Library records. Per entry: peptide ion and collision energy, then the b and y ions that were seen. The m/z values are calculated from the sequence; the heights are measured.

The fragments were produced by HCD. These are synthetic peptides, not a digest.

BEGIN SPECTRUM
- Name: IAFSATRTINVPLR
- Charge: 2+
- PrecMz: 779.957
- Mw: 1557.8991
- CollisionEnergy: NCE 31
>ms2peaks
m=1384.7947 h=17 (b13)
m=1174.6578 h=37 (b11)
m=1075.5895 h=25 (b10)
m=848.4625 h=4 (b8)
m=812.4988 h=47 (y7)
m=747.4148 h=12 (b7)
m=723.4148 h=6 (y13²⁺)
m=711.4512 h=10 (y6)
m=614.3621 h=4 (y11²⁺)
m=598.3671 h=13 (y5)
m=570.8460 h=6 (y10²⁺)
m=538.2984 h=6 (b10²⁺)
m=535.3275 h=4 (y9²⁺)
m=490.2660 h=4 (b5)
m=484.3242 h=9 (y4)
m=419.2289 h=4 (b4)
m=385.2558 h=38 (y3)
m=374.2110 h=3 (b7²⁺)
m=332.1969 h=12 (b3)
m=185.1284 h=25 (b2)
m=175.1190 h=100 (y1)
END SPECTRUM

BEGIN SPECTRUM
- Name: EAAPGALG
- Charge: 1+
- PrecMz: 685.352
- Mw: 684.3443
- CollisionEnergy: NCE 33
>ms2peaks
m=610.3195 h=2 (b7)
m=497.2354 h=11 (b6)
m=485.2718 h=10 (y6)
m=426.1983 h=8 (b5)
m=414.2347 h=100 (y5)
m=317.1819 h=2 (y4)
m=272.1241 h=5 (b3)
m=260.1605 h=5 (y3)
m=201.0870 h=5 (b2)
m=189.1234 h=6 (y2)
END SPECTRUM

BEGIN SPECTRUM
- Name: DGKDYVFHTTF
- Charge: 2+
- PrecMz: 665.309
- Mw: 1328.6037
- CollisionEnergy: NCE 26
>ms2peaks
m=1063.4844 h=14 (b9)
m=1029.4677 h=86 (y8)
m=962.4366 h=71 (b8)
m=914.4407 h=43 (y7)
m=825.3777 h=43 (b7)
m=751.3774 h=43 (y6)
m=678.3093 h=43 (b6)
m=652.3090 h=71 (y5)
m=607.7957 h=100 (y10²⁺)
m=582.7697 h=100 (b10²⁺)
m=579.2849 h=43 (y9²⁺)
m=532.2458 h=100 (b9²⁺)
m=505.2405 h=71 (y4)
m=481.7220 h=57 (b8²⁺)
m=416.1776 h=71 (b4)
m=368.1816 h=29 (y3)
m=301.1506 h=43 (b3)
m=267.1339 h=43 (y2)
m=166.0863 h=14 (y1)
END SPECTRUM

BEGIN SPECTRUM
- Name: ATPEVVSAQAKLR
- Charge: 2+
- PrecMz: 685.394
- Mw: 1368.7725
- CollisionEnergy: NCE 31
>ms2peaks
m=1197.6949 h=10 (y11)
m=1100.6422 h=5 (y10)
m=971.5997 h=14 (y9)
m=872.5312 h=26 (y8)
m=773.4628 h=24 (y7)
m=686.4308 h=7 (y6)
m=649.8750 h=5 (y12²⁺)
m=615.3937 h=4 (y5)
m=599.3511 h=100 (y11²⁺)
m=597.3243 h=2 (b6)
m=550.8248 h=3 (y10²⁺)
m=498.2558 h=3 (b5)
m=487.3351 h=2 (y4)
m=486.3035 h=7 (y9²⁺)
m=436.7693 h=1 (y8²⁺)
m=416.2980 h=1 (y3)
m=399.1874 h=2 (b4)
m=288.2030 h=2 (y2)
m=175.1190 h=2 (y1)
m=173.0921 h=3 (b2)
END SPECTRUM

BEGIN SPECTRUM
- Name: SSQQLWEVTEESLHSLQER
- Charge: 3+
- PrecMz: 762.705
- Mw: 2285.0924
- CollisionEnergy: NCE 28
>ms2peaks
m=1427.7125 h=3 (y12)
m=1328.6440 h=7 (y11)
m=1227.5964 h=4 (y10)
m=1098.5538 h=6 (y9)
m=1056.5215 h=3 (y17²⁺)
m=992.4922 h=23 (y16²⁺)
m=969.5112 h=9 (y8)
m=928.4629 h=44 (y15²⁺)
m=882.4792 h=4 (y7)
m=871.9208 h=100 (y14²⁺)
m=859.3945 h=2 (b7)
m=778.8812 h=50 (y13²⁺)
m=769.3951 h=16 (y6)
m=730.3519 h=4 (b6)
m=714.3599 h=32 (y12²⁺)
m=664.8257 h=24 (y11²⁺)
m=632.3362 h=14 (y5)
m=614.3018 h=5 (y10²⁺)
m=549.7805 h=3 (y9²⁺)
m=544.2725 h=17 (b5)
m=485.2592 h=3 (y8²⁺)
m=432.2201 h=4 (y3)
m=431.1885 h=21 (b4)
m=385.2012 h=3 (y6²⁺)
m=304.1616 h=2 (y2)
m=303.1299 h=6 (b3)
m=175.1190 h=4 (y1)
m=175.0713 h=7 (b2)
END SPECTRUM